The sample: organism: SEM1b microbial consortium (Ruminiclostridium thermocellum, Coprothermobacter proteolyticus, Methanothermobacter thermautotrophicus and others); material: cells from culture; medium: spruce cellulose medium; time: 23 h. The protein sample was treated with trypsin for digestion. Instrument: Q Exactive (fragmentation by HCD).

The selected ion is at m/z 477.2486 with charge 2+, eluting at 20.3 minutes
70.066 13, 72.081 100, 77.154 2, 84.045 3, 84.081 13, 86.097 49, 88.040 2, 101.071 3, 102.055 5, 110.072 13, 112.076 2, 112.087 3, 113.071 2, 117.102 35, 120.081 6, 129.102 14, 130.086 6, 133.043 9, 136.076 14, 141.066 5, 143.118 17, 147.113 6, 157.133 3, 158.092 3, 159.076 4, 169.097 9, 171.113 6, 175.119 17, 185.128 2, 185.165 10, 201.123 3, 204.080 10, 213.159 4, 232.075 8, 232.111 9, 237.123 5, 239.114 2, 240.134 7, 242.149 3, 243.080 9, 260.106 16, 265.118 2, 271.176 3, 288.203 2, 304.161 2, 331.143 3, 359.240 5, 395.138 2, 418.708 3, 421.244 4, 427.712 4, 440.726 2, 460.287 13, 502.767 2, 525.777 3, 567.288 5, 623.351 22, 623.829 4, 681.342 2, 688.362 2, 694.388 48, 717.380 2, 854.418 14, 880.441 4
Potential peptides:
- VC(cam)AYTALR	secure, 99%
Modifications: carbamidomethylation on C2
Precursor error: +2.7 ppm
Matched intensity: 61%
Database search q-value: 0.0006
Source protein: M18 family aminopeptidase (Cthe_0726, A3DDD2)
Taxon: Acetivibrio thermocellus
Observed mass: 952.483 Da
Stretches of unproven order: none
Identified fragments: immonium V 72.081; immonium L/I 86.097; immonium R-NH3 112.087; immonium C(cam) 133.043; immonium Y 136.076; AL-CO internal 157.133; y1-NH3+ 158.092; y1+ 175.119; AL internal 185.128; C(cam)A-CO internal 204.080; C(cam)A internal 232.075; a2+ 232.111; YT-CO internal 237.123; b2+ 260.106; YT internal 265.118; y2-NH3+ 271.176; y2+ 288.203; b3+ 331.143; y3+ 359.240; C(cam)AY internal 395.138; y7-H2O++ 418.708; y7++ 427.712; y4+ 460.287; y5+ 623.351; y6+ 694.388; y7+ 854.418